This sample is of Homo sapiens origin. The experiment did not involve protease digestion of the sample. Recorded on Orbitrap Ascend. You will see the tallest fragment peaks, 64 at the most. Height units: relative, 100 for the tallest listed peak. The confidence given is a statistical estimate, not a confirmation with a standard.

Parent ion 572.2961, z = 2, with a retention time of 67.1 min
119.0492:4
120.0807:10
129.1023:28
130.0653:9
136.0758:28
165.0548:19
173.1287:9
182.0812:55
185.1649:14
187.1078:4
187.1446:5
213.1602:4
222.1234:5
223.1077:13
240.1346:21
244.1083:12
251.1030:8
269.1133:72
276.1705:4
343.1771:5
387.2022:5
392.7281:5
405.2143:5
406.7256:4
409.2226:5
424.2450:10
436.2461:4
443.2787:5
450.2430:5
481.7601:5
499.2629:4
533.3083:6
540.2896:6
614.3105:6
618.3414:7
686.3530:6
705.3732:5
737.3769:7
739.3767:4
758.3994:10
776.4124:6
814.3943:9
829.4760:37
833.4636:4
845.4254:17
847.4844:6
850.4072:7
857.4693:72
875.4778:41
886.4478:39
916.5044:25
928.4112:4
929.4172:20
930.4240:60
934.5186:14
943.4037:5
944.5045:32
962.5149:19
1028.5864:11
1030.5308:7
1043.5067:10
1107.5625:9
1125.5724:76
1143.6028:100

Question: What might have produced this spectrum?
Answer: EKFKGWVSY (very high)

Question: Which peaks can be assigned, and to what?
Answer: 182.0812 -> y_1 | 269.1133 -> y_2 | 739.3767 -> y_6 | 886.4478 -> y_7 | 405.2143 -> b_3 | 533.3083 -> b_4 | 776.4124 -> b_6 | 875.4778 -> b_7 | 962.5149 -> b_8 | 481.7601 -> b_8++ | 251.1030 -> y_2-H2O | 499.2629 -> y_8-NH3++ | 240.1346 -> b_2-H2O | 387.2022 -> b_3-H2O | 758.3994 -> b_6-H2O | 857.4693 -> b_7-H2O | 944.5045 -> b_8-H2O | 847.4844 -> a_7 | 934.5186 -> a_8 | 187.1078 -> VS internal | 244.1083 -> GW internal | 276.1705 -> KF internal | 343.1771 -> GWV internal | 120.0807 -> immonium F | 136.0758 -> immonium Y

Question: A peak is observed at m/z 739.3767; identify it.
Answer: That peak, m/z 739.3767, is y_6: the last 6 residues (KGWVSY), charge 1+.

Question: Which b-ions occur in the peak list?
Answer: b3, b4, b6, b7 and b8.

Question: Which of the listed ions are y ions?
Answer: y1, y2, y6 and y7.